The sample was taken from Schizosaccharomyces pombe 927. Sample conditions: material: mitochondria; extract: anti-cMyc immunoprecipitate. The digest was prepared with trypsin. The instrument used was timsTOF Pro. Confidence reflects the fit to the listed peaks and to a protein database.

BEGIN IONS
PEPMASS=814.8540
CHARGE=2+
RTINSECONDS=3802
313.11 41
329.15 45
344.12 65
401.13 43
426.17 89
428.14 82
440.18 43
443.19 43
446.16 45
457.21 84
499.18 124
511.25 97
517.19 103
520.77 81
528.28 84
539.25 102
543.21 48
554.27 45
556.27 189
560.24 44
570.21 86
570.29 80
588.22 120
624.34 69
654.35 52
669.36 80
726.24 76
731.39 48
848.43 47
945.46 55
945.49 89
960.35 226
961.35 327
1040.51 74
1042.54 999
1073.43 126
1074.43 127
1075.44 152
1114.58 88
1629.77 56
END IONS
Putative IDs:
* VNDNLLFSC[Carbamidomethyl]C[Carbamidomethyl]C[Carbamidomethyl]AR, probability 90%
Modifications: carbamidomethylation on C9, carbamidomethylation on C10 and carbamidomethylation on C11; Molecular formula: C65H105N21O22S3; Precursor mass error: +1.8 ppm; Cleavages seen: 5 of 12; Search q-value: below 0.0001; Protein match: Putative lipase atg15 (atg15, O13934); Residues: 212-224; Species: Schizosaccharomyces pombe; Measured neutral mass: 1627.693 Da
Assigned peaks:
960.35 → y7
556.27 → b5
1075.44 → y8 iso2
1074.43 → y8 iso1
1073.43 → y8
539.25 → b5-NH3
426.17 → b4-NH3
457.21 → NDNL internal
528.28 → a5
669.36 → b6
726.24 → y5
344.12 → NDN internal
329.15 → b3
443.19 → b4